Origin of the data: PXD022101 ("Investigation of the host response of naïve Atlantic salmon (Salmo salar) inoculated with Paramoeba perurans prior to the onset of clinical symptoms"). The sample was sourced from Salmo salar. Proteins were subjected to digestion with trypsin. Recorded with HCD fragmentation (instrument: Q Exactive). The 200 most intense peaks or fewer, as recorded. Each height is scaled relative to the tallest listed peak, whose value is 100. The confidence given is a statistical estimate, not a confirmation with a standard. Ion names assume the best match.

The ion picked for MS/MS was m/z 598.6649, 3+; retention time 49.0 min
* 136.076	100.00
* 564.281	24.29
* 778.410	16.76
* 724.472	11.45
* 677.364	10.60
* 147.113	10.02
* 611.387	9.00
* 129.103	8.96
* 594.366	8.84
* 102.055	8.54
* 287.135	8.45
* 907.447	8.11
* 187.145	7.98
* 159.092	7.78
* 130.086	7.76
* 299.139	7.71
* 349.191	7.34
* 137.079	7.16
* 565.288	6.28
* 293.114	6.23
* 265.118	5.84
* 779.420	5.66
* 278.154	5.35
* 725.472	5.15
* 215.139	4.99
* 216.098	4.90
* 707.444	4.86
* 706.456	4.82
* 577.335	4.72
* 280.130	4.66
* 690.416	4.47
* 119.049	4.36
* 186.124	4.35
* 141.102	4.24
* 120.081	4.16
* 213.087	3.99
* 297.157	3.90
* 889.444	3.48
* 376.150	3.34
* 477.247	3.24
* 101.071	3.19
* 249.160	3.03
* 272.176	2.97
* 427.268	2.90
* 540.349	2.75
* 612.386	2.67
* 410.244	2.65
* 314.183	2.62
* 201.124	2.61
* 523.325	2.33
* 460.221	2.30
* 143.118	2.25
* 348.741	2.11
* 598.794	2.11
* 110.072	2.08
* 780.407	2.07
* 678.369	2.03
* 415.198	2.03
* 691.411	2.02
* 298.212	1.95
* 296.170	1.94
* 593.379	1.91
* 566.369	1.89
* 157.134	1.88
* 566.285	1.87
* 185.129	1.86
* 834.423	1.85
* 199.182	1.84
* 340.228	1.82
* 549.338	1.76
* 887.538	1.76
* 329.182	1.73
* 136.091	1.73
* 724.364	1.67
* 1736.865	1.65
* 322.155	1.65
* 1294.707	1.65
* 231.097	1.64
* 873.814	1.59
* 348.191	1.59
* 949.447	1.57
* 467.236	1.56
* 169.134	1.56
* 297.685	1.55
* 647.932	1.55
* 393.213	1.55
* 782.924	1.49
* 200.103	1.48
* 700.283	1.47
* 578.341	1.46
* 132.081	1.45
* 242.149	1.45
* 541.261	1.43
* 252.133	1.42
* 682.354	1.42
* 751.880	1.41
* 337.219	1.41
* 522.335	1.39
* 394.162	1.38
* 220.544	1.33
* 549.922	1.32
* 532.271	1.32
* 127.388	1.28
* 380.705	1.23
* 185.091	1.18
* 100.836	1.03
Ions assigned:
mz,ion
136.076,immonium Y
564.281,y5+
778.410,y7+
724.472,b6+
677.364,y6+
147.113,y1+
611.387,b5+
129.103,y1-H2O+
594.366,b5-NH3+
102.055,immonium E
287.135,internal SQA
907.447,y8+
187.145,internal TI-CO
130.086,y1-NH3+
349.191,y3+
137.079,immonium Y isotope
565.288,y5+ isotope
293.114,internal YE
265.118,internal YE-CO
779.420,y7+ isotope
278.154,y2+
725.472,b6+ isotope
215.139,internal TI
216.098,internal SQ
707.444,b6-NH3+
706.456,b6-H2O+
213.087,internal ET-H2O
297.157,b2-NH3+
889.444,y8-H2O+
376.150,internal YET-H2O
477.247,y4+
101.071,a1+
427.268,b3+
540.349,b4+
612.386,b5+ isotope
410.244,b3-NH3+
314.183,b2+
201.124,internal IS
523.325,b4-NH3+
460.221,y4-NH3+
678.369,y6+ isotope
298.212,internal LLA
296.170,b2-H2O+
593.379,b5-H2O+
157.134,internal LA-CO
185.129,internal LA
887.538,b7+
329.182,internal ISQ
231.097,internal ET
348.191,internal ALY
297.685,b5-NH3++
200.103,internal QA
522.335,b4-H2O+
394.162,internal YET
380.705,y7-H2O++
Peptide: QK(+57.02)LLALYETISQAMK, tentative; alternatively (+57.02)-QKLLALYETISQAMK, doubtful
Neutral mass: 1792.973 Da